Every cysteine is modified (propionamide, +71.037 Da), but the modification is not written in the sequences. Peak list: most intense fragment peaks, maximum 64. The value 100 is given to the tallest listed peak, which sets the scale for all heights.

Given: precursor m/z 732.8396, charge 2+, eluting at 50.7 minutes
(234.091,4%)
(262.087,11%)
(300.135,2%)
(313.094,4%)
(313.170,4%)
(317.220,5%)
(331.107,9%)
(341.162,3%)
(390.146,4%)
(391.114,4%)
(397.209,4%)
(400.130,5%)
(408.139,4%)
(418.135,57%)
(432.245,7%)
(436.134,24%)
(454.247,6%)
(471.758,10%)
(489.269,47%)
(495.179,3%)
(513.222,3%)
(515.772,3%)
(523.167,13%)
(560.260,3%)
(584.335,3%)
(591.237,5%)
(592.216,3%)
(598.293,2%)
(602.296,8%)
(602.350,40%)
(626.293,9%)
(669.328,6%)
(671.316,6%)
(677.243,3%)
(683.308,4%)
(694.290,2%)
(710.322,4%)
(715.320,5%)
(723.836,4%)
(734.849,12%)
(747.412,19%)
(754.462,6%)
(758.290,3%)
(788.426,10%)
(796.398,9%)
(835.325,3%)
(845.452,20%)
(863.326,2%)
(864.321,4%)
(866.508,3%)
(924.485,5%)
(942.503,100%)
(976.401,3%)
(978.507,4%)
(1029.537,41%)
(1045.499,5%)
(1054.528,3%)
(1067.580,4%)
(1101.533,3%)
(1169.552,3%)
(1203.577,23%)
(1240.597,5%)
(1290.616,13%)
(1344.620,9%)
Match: CSCSPGWIGDGIK
Match confidence: 0.99
Formula: C62H97N17O20S2
Monoisotopic mass: 1463.6537 Da
Precursor neutral mass: 1463.665 Da
Fragment assignments:
234.091 → a2
262.087 → b2
317.220 → y3
341.162 → internal PGW
408.139 → a3
432.245 → y4
436.134 → b3
454.247 → internal PGWI
471.758 → y9^2
489.269 → y5
523.167 → b4
584.335 → y6-H2O
602.296 → y11^2
602.350 → y6
626.293 → internal PGWIGD
677.243 → b6
723.836 → parent-H2O^2
788.426 → y7
835.325 → a7
845.452 → y8
863.326 → b7
924.485 → y9-H2O
942.503 → y9
976.401 → b8
1029.537 → y10
1203.577 → y11
1290.616 → y12

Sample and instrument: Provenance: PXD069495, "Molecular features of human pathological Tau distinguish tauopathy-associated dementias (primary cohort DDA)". Sample organism: Homo sapiens. The sample: material: cerebral cortex; clinical group: Alzheimer disease; extract: sarkosyl-insoluble fraction. Proteins were proteolysed with trypsin. Spectrometer: timsTOF Pro.